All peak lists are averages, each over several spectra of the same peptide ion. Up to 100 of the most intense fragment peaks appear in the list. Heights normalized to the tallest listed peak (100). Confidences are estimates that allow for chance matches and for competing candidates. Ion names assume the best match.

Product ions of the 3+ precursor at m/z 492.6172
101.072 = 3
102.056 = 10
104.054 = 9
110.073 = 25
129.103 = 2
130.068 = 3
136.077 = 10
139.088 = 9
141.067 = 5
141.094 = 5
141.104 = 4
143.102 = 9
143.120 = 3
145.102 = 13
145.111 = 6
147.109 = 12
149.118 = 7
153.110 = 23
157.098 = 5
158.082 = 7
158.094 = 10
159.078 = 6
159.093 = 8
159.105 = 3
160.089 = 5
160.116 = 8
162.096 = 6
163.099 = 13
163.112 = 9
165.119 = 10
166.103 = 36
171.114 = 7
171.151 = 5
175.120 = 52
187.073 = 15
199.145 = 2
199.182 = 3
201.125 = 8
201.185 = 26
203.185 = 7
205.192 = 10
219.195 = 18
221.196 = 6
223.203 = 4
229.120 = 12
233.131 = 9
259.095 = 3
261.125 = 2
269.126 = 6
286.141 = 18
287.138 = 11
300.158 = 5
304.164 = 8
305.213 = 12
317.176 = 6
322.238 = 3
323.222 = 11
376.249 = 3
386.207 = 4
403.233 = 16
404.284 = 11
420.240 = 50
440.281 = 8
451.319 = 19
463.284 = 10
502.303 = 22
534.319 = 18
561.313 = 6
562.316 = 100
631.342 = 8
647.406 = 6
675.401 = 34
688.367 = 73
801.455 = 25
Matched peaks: 175.120 y1 | 304.164 y2 | 403.233 y3 | 502.303 y4 | 631.342 y5 | 688.367 y6 | 801.455 y7 | 420.240 b1 | 562.316 b3 | 675.401 b4 | 158.094 y1-NH3 | 287.138 y2-NH3 | 386.207 y3-NH3 | 463.284 a2 | 534.319 a3 | 647.406 a4 | 143.120 int(IG-CO) | 159.078 int(GE-CO) | 171.114 int(IG) | 171.151 int(VV-CO) | 187.073 int(GE) | 199.145 int(VV) | 201.125 int(EV-CO) | 229.120 int(EV) | 286.141 int(GEV) | 300.158 int(IGE) | 102.056 imm(E) | 305.213 tag ion
Match: (itraq8)-DAALIGEVVER
ID confidence: almost certain, 99%
Other candidates: none
Cleavages seen: 9 of 10 | Order taken from the database: none

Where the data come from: Sample: Escherichia coli. MS2 fragmentation method: HCD.